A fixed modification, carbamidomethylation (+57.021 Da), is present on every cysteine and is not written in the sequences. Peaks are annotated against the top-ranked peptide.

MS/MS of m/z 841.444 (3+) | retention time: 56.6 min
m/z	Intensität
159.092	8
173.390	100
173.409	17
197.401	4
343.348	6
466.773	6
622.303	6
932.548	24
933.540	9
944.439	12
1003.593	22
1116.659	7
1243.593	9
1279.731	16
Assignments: 159.092 -> Imm-W; 466.773 -> y(8)++; 932.548 -> y(8); 944.439 -> b(9); 1003.593 -> y(9); 1116.659 -> y(10); 1243.593 -> b(11); 1279.731 -> y(11)
Likeliest peptide: QITSDAVNDWLYIAPFITVIDK
Confidence in the match: 60%
Measured neutral mass: 2521.310 Da

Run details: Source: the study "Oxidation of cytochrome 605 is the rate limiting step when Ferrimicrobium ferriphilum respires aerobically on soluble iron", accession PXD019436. Sample organism: Ferrimicrobium acidiphilum DSM 19497. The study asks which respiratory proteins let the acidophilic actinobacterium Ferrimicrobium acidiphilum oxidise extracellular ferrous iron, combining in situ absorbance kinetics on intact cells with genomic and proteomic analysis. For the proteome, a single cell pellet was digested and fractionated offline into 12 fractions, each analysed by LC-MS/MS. Experimental condition: run type: fraction series; strain: DSM 19497; material: cells; fraction: basic reverse phase fraction 04. Proteins were proteolysed with trypsin. Data were collected with HCD fragmentation on Orbitrap Fusion.